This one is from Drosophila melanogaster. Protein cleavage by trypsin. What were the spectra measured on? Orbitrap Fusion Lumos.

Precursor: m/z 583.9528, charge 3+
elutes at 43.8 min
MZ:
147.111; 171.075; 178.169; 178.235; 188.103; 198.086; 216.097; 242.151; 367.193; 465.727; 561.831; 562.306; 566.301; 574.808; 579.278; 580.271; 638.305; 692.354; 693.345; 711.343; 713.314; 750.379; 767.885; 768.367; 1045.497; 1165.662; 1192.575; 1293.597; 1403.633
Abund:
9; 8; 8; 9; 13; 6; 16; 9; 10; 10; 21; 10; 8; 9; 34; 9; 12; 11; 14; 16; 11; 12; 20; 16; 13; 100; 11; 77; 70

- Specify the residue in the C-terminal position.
  Lysine, K.

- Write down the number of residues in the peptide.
  Residues: 15.

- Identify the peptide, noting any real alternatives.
    NTLQTFDTHLPDGYK (0.99)

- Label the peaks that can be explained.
  m/z 147.11: y1
m/z 367.19: y3
m/z 579.28: y5
m/z 692.35: y6
m/z 1045.50: y9
m/z 1192.58: y10
m/z 1293.60: y11
m/z 711.34: y12^2
m/z 767.89: y13^2
m/z 216.10: b2
m/z 638.31: y11-H2O^2
m/z 1403.63: y12-H2O
m/z 198.09: b2-H2O
m/z 188.10: a2
m/z 242.15: int. LQ

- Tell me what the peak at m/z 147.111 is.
  The ion observed at m/z 147.111 is y1. It represents the last residue (K), charge 1+.

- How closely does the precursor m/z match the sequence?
  Computed m/z 583.9529, giving -0.2 ppm error.